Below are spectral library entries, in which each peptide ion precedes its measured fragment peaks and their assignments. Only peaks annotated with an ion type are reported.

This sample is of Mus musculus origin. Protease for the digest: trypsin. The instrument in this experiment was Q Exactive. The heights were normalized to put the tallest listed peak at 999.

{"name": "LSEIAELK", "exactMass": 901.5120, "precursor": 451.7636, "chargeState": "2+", "mz": [102.055, 129.102, 130.087, 147.113, 173.128, 183.113, 189.087, 199.070, 201.123, 215.138, 217.082, 243.135, 260.197, 312.155, 314.170, 330.166, 371.231, 389.239, 401.201, 427.254, 443.213, 460.276, 573.362, 684.394, 702.403, 771.421, 789.435], "rel_int": [280, 200, 90, 220, 539, 100, 30, 20, 420, 40, 150, 40, 380, 170, 170, 160, 80, 150, 70, 20, 90, 290, 340, 80, 519, 110, 999], "assignment": ["imm(E)", "y1-H2O", "y1-NH3", "y1", "a2", "b2-H2O", "int(SE-CO)", "int(SE-H2O)", "b2", "int(EI-CO)", "int(SE)", "int(EI)", "y2", "b3-H2O", "int(EIA)", "b3", "y3-H2O", "y3", "int(SEIA)", "int(IAEL)", "int(EIAE)", "y4", "y5", "y6-H2O", "y6", "y7-H2O", "y7"]}
Match probability: 99%

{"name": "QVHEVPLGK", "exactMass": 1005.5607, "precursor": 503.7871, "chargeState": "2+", "mz": [101.071, 102.055, 110.072, 129.102, 130.086, 147.113, 186.124, 187.107, 200.139, 204.135, 210.124, 228.134, 267.107, 317.219, 347.183, 348.166, 366.176, 390.223, 414.272, 477.211, 495.276, 576.279, 593.303, 642.381, 779.440, 843.426], "rel_int": [80, 100, 400, 400, 110, 430, 80, 50, 360, 539, 90, 80, 60, 90, 50, 110, 80, 589, 420, 200, 999, 260, 180, 80, 200, 100], "assignment": ["a1", "imm(E)", "imm(H)", "y1-H2O", "y1-NH3", "y1", "y2-H2O", "y2-NH3", "a2", "y2", "b2-H2O", "b2", "int(HE)", "y3", "b3-H2O", "b3-NH3", "int(VHE)", "y7²⁺", "y4", "b4-NH3", "p-NH3²⁺", "b5-NH3", "b5", "y6", "y7", "b8-NH3"]}
Match probability: 99%

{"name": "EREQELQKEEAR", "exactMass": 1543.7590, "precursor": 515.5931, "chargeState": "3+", "mz": [175.119, 246.156, 336.650, 372.191, 375.196, 437.235, 504.240, 509.919, 543.255, 632.333, 672.294, 743.369, 760.392, 785.377, 913.432], "rel_int": [170, 230, 140, 120, 120, 100, 799, 629, 160, 769, 999, 150, 410, 619, 210], "assignment": ["y1", "y2", "b5²⁺", "y6-NH3²⁺", "y3", "y7²⁺", "y4", "p-NH3³⁺", "b4", "y5", "b5", "y6-NH3", "y6", "b6", "b7"]}
Match probability: 99%

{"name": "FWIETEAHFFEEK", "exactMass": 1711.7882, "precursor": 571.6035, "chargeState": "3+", "mz": [120.081, 129.102, 130.086, 147.113, 159.092, 215.139, 243.134, 258.144, 276.155, 306.159, 334.156, 454.218, 552.263, 569.261, 625.280, 633.786, 699.331, 836.391, 907.429, 1137.530, 1266.570, 1379.660], "rel_int": [999, 140, 60, 120, 280, 200, 190, 50, 60, 440, 250, 40, 60, 160, 110, 180, 140, 100, 60, 210, 110, 40], "assignment": ["imm(F)", "y1-H2O", "y1-NH3", "y1", "imm(W)", "int(IE-CO)", "int(IE)", "y2-H2O", "y2", "a2", "b2", "y7²⁺", "y4", "y9²⁺", "y10-NH3²⁺", "y10²⁺", "y5", "y6", "y7", "y9", "y10", "y11"]}
Match probability: 99%

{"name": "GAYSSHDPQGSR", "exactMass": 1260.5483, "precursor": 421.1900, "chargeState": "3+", "mz": [101.071, 110.072, 129.066, 136.076, 175.072, 175.119, 225.098, 253.094, 272.645, 319.170, 340.124, 398.689, 427.156, 442.207, 447.228, 476.711, 485.719, 526.271, 544.284, 558.740, 567.251, 659.317, 796.372], "rel_int": [579, 240, 240, 999, 30, 30, 120, 50, 120, 170, 90, 270, 120, 140, 30, 40, 370, 30, 619, 40, 340, 180, 30], "assignment": ["a2", "imm(H)", "b2", "imm(Y)", "int(SS)", "y1", "int(SH)", "int(HD)", "y5²⁺", "y3", "int(SHD)", "y7²⁺", "int(SSHD)", "y8²⁺", "y4", "y9-H2O²⁺", "y9²⁺", "y5-H2O", "y5", "y10-NH3²⁺", "y10²⁺", "y6", "y7"]}
Match probability: 99%